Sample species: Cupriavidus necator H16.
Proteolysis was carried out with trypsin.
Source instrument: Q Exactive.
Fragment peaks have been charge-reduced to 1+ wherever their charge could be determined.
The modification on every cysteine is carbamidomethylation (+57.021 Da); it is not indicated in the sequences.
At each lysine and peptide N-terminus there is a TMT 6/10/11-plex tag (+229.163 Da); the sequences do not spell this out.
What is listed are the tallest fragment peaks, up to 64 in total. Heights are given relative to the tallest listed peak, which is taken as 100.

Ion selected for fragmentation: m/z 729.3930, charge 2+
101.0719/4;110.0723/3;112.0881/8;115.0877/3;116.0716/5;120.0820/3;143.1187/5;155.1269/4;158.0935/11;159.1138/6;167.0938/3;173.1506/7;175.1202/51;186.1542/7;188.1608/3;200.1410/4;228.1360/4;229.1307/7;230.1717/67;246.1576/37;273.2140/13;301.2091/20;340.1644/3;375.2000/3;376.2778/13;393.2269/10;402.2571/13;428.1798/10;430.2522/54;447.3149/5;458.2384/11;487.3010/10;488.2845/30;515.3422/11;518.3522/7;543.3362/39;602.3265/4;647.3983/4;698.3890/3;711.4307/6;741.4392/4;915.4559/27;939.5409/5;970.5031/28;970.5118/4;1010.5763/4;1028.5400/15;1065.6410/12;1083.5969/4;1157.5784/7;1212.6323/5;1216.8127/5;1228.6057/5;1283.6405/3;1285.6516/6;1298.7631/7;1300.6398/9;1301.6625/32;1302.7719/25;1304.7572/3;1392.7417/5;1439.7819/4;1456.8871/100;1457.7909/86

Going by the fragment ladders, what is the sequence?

At charge 2+, a precursor m/z of 729.3930 gives a neutral mass of 1456.771 Da.

Reading the y ions from the C-terminus, with water plus a proton (19.018) as the start:
y1 175.1202: +156.1024 = R
y2 246.1576: +71.0374 = A
y3 375.2000: +129.0424 = maybe E
y4 488.2845: +113.0845 = L/I
y(n) 915.4559: +427.1714 = residues not identified by this step
y(n) 1028.5400: +113.0841 = L/I
y(n) 1157.5784: +129.0384 = E
Subtracting the last y ion from MH+: 300.20 = A with the terminal +229.16

b ions read from the N-terminal end; the starting point is a proton (1.007):
b1 301.2091: +300.2018 = A with the terminal +229.16
b2 430.2522: +129.0431 = E
b3 543.3362: +113.0840 = L/I
b5 741.4392: +198.1030 = a gap that could be P + T
b7 970.5031: +229.0639 = a gap that could be D + N
b8 1083.5969: +113.0938 = L/I
b9 1212.6323: +129.0354 = maybe E
Between the last b ion and the whole peptide (MH+ - H2O): 227.14 = a gap that could be A + R, or L/I + N, or Q + V

Putting the steps together: AEL[198.1030][229.0639]L[129.0354]AR. This is not a full sequence. L is written for L/I.

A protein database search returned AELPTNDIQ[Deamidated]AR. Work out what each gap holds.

The gap of 198.1030 is PT, calculated 198.100.
The gap of 229.0639 is ND, calculated 229.070.
The gap of 129.0354 is Q[Deamidated], calculated 129.043.
The whole peptide comes to 1456.772 Da, against 1456.771 measured.

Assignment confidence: 0.99
Assigned peaks:
  175.1202 y(1)
  246.1576 y(2)
  375.2000 y(3)
  488.2845 y(4)
  915.4559 y(8)
  458.2384 y(8)++
  1028.5400 y(9)
  1157.5784 y(10)
  301.2091 b(1)
  430.2522 b(2)
  543.3362 b(3)
  741.4392 b(5)
  970.5031 b(7)
  1083.5969 b(8)
  1212.6323 b(9)
  158.0935 y(1)-NH3
  229.1307 y(2)-NH3
  273.2140 a(1)
  402.2571 a(2)
  515.3422 a(3)
  1457.7909 precursor
  428.1798 PTND internal
  112.0881 immonium R-NH3
  230.1717 intact tag